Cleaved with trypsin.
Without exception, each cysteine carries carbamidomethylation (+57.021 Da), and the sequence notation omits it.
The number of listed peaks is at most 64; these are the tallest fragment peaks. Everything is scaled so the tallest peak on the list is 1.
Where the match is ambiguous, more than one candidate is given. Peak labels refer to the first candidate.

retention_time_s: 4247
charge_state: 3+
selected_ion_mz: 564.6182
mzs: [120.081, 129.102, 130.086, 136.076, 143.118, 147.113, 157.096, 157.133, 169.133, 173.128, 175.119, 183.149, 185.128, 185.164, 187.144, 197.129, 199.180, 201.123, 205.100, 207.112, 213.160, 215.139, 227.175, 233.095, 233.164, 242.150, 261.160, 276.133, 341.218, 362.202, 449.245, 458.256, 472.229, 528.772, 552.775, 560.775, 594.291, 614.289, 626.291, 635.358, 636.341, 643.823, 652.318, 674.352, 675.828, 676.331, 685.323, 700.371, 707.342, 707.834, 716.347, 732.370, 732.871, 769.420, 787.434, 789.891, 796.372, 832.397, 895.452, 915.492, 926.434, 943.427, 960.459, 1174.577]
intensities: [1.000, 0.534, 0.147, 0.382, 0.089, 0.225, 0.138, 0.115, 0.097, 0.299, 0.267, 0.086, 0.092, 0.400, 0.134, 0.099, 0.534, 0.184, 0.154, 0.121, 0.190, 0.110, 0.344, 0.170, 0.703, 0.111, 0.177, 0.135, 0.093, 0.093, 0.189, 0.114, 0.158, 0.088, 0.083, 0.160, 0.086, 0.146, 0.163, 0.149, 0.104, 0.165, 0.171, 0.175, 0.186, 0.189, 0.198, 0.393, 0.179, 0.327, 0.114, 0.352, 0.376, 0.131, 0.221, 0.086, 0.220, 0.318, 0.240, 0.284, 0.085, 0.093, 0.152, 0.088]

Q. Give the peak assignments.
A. imm. F at 120.081, y1-H2O at 129.102, y1-NH3 at 130.086, y1 at 147.113, y2-NH3 at 201.123, a2 at 233.164, b2 at 261.160, y4 at 362.202, y6 at 614.289, y12++ at 652.318, y7 at 685.323, y13-H2O++ at 707.342, y13-NH3++ at 707.834, y13++ at 716.347, y14++ at 789.891, y8 at 832.397, y9-NH3 at 943.427, y9 at 960.459, y11 at 1174.577

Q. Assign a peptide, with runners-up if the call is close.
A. LFQETLQFAHDSGAK - almost certain